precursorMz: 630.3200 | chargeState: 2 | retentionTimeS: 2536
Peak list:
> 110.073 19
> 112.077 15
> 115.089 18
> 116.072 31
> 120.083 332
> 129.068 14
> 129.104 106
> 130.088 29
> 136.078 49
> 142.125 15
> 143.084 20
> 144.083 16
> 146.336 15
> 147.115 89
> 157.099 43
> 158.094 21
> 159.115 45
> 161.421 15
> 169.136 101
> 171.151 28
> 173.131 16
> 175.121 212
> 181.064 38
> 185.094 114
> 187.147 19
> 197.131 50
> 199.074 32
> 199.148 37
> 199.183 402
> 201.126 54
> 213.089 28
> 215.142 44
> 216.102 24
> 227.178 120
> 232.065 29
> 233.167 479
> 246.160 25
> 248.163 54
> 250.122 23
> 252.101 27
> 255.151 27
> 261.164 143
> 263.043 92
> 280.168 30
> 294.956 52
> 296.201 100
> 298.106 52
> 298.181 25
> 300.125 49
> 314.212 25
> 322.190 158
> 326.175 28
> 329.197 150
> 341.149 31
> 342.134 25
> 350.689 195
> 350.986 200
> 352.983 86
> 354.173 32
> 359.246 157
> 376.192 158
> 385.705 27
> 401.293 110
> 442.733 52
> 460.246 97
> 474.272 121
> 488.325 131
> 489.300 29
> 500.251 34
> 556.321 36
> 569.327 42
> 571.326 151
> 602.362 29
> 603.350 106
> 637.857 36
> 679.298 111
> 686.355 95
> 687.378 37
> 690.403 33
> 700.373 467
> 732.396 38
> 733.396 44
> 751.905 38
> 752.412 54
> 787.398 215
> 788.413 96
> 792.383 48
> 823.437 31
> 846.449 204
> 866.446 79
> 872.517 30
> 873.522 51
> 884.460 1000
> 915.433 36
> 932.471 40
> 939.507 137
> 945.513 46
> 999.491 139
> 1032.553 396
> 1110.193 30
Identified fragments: y1 +R (175.121) | y2 +A (246.160) | y3 +I (359.246) | y4 +D (474.272) | y6 +PE (700.373) | y6²⁺ (350.689) | y7 +S (787.398) | y8 +P (884.460) | y8²⁺ (442.733) | y9 +D (999.491) | y9²⁺ (500.251) | b2 +IF (261.164) | b3 +D (376.192) | y1-NH3 (158.094) | y8-H2O (866.446) | a2 (233.167) | int. PS-CO (157.099) | int. PS (185.094) | int. DP (213.089) | int. DPS (300.125) | int. PED (342.134) | immonium F (120.083)
Peptide: IFDPSPEDIAR [99%]
Monoisotopic mass: 1258.6194 Da | Organism: Homo sapiens | Order not fixed by the main ion series: I1-F2, P6-E7

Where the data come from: Species: Homo sapiens. Protease for the digest: trypsin. MS2 fragmentation method: HCD.